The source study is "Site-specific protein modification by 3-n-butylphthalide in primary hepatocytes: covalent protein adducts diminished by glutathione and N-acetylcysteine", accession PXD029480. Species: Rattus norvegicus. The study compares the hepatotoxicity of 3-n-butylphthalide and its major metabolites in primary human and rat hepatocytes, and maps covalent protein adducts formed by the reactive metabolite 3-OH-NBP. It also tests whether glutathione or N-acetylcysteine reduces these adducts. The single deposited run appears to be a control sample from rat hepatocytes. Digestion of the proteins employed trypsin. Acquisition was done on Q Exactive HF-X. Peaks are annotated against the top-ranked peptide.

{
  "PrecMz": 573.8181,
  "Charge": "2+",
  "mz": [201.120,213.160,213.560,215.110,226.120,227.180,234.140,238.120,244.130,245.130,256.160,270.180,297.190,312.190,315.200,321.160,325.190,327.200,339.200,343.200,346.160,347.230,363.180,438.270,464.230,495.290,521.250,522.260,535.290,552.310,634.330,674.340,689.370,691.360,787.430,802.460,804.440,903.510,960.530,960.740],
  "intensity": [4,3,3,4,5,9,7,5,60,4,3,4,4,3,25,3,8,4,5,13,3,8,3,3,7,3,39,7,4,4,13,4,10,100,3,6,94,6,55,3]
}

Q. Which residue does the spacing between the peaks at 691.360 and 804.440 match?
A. gap=113.080; residue=leucine or isoleucine (L/I); residue mass=113.084

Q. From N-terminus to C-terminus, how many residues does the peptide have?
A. Length: 12 residues.

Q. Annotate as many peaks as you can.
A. 363.18 is y3; 464.23 is y4; 521.25 is y5; 634.33 is y6; 691.36 is y7; 804.44 is y8; 903.51 is y9; 960.53 is y10; 244.13 is b3; 343.20 is b4; 346.16 is y3-17; 226.12 is b3-18; 325.19 is b4-18; 438.27 is b5-18; 495.29 is b6-18; 213.16 is internal VL; 270.18 is internal GVL

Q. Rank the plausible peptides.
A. SVGVLGLGTMGR
Probability: 0.99

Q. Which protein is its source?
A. Peroxisomal bifunctional enzyme (Ehhadh, P07896), residues 298 to 309.

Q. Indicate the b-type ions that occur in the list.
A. b3 and b4.

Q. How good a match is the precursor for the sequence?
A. The calculated m/z comes out at 573.8186, for an error of -0.9 ppm.